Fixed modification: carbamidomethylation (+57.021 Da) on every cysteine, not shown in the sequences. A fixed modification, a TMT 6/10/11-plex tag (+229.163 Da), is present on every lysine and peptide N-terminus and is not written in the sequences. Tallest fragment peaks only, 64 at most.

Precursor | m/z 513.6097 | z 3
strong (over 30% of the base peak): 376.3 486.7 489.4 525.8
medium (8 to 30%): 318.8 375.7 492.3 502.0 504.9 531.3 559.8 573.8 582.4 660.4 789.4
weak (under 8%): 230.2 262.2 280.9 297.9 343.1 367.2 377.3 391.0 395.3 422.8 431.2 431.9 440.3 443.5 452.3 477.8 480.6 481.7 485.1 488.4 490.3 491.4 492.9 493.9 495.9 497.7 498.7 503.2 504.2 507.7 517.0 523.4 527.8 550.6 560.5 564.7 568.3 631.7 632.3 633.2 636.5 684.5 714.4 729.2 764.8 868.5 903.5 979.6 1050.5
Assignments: 376.3 (y1); 489.4 (y2); 636.5 (y3); 318.8 (y3^2+); 375.7 (y4^2+); 440.3 (y5^2+); 504.9 (y6^2+); 531.3 (b3); 660.4 (b4); 789.4 (b5); 395.3 (b5^2+); 903.5 (b6); 452.3 (b6^2+); 1050.5 (b7); 525.8 (b7^2+); 582.4 (b8^2+); 377.3 (y1 M+1); 490.3 (y2 M+1)
Putative peptide: DSVEENM[+15.9949]LK (confidence 99%)
Mass error: +0.6 ppm; Intensity explained: 61%; Taxon: Homo sapiens; Observed mass: 1537.807 Da

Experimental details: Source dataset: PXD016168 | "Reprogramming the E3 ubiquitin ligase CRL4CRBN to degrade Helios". Organism: Homo sapiens. The proteins were cleaved with trypsin. The instrument in this experiment was Orbitrap Fusion Lumos; ions were fragmented by CID. MS2 resolution: low (0.5 m/z tolerance).